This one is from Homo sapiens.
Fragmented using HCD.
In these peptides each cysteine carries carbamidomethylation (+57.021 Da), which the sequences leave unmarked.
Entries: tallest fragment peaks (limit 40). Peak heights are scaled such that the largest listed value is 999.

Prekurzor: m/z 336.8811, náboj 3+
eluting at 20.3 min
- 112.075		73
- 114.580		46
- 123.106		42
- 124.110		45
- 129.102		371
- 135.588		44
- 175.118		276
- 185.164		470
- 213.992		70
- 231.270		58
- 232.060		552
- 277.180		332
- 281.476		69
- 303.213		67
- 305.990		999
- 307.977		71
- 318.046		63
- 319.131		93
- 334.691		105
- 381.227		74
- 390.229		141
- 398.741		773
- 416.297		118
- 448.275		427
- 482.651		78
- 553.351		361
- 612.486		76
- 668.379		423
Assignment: LVKDHLKR [99%]
PTMs: none
Error: -2.5 ppm
Intensity explained: 55%
Order not fixed by the main ion series: none
Explained peaks:
- y1, 175.118
- y2, 303.213
- y3, 416.297
- y4, 553.351
- y4 2+, 277.180
- y5, 668.379
- y5 2+, 334.691
- y6 2+, 398.741
- y7 2+, 448.275
- y6-NH3 2+, 390.229
- a2, 185.164